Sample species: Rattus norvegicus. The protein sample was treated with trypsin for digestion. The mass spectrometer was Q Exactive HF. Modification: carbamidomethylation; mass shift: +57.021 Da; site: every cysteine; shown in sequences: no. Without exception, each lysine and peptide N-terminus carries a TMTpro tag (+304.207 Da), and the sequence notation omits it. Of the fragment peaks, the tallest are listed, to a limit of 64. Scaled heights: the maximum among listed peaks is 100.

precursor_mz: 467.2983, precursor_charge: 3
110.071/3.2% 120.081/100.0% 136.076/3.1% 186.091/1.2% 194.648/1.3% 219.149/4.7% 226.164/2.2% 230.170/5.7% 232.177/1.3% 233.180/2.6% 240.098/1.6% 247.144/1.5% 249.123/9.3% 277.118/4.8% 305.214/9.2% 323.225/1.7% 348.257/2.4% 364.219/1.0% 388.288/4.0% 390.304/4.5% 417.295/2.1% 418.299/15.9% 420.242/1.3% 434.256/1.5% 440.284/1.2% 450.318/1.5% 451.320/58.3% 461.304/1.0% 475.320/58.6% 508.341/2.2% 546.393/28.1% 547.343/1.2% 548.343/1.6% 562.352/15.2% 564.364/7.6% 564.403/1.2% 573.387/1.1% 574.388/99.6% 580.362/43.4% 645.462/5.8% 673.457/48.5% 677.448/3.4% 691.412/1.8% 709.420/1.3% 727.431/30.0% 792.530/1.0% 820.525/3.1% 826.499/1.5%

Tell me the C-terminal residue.
Lysine (K)

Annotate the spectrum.
451.320 [y1 +K]; 226.164 [y1++]; 580.362 [y2 +E]; 727.431 [y3 +F]; 364.219 [y3++]; 826.499 [y4 +V]; 418.299 [b1 +L]; 475.320 [b2 +G]; 574.388 [b3 +V]; 673.457 [b4 +V]; 820.525 [b5 +F]; 562.352 [y2-H2O]; 709.420 [y3-H2O]; 390.304 [a1]; 546.393 [a3]; 645.462 [a4]; 792.530 [a5]; 219.149 [int. VF-CO]; 247.144 [int. VF]; 249.123 [int. FE-CO]; 277.118 [int. FE]; 120.081 [imm F]; 305.214 [intact tag]

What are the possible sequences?
LGVVFEK
Assignment confidence: 99%

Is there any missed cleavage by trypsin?
The peptide contains none.